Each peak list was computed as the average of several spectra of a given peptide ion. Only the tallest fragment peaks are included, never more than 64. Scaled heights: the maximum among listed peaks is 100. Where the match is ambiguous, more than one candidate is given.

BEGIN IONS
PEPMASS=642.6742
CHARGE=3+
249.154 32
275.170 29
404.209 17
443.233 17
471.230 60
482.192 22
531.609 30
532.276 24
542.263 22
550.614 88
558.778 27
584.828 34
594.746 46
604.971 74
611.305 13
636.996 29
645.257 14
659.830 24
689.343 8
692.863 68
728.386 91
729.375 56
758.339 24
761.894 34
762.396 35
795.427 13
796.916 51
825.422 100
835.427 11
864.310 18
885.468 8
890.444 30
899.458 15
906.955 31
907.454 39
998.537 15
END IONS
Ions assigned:
ion	m/z
y2 +QK	275.170
y3 +E	404.209
y6 +PLD	729.375
y7 +R	885.468
y7^2	443.233
y8 +I	998.537
y10^2 +VA	584.828
y12^2 +TD	692.863
y13^2 +A	728.386
y14^2 +H	796.916
y14^3	531.609
y15^2 +G	825.422
y15^3	550.614
y16^2 +Y	906.955
y16^3	604.971
b4	471.230
b5 +A	542.263
b7 +TD	758.339
b14^2	761.894
b16^2 +EQ	890.444
a2	249.154
precursor-NH3^3	636.996
b14^2 isotope	762.396
y16^2 isotope	907.454
What it could be:
  IYGHATDVAIRPLDEQK, probability 0.99
Modified residues: none
Molecular formula: C85H136N24O27
Calculated mass: 1925.0007 Da
Backbone bonds with an ion: 12 of 16
Order not shown by the fragments: T6-D7, V8-A9, P12-D14

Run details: Sample species: Zea mays. Acquired with CID fragmentation.